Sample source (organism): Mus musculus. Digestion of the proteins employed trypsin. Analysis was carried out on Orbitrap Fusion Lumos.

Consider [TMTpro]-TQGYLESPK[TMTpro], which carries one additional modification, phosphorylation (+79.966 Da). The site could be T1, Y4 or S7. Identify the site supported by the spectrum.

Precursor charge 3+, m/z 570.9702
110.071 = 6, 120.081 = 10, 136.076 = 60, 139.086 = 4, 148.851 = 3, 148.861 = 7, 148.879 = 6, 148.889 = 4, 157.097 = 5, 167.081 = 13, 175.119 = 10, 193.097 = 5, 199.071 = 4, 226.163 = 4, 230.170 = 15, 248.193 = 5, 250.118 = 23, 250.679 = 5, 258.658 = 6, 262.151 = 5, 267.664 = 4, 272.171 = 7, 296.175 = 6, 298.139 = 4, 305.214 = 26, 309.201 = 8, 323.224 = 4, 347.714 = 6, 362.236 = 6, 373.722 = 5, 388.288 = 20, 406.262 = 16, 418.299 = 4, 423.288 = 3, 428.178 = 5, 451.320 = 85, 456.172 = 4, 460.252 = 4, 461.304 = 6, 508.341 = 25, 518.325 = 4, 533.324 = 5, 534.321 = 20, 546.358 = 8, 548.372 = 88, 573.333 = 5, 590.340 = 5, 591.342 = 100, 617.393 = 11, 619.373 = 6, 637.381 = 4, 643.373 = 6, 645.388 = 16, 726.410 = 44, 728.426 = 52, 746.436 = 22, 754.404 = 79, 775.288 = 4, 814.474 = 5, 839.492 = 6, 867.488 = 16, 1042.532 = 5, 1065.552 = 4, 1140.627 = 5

A fit to b4 at 754.404 and b5 at 867.488 is obtained with S7 and not with Y4. The evidence from b2 at 534.321, b3 at 591.342 and b4 at 754.404 fits S7 and not T1. site: S7 | peptide: [TMTpro]-TQGYLES[Phospho]PK[TMTpro].

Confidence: 99%
Interpreted peaks: 136.076 = imm. Y, 226.163 = y1 2+, 305.214 = cleaved tag, 309.201 = y3-H3PO4 2+, 373.722 = y4-H3PO4 2+, 406.262 = b1, 451.320 = y1, 534.321 = b2, 548.372 = y2, 573.333 = b3-H2O, 591.342 = b3, 617.393 = y3-H3PO4, 726.410 = a4, 746.436 = y4-H3PO4, 754.404 = b4, 839.492 = a5, 867.488 = b5, 1065.552 = b7-H3PO4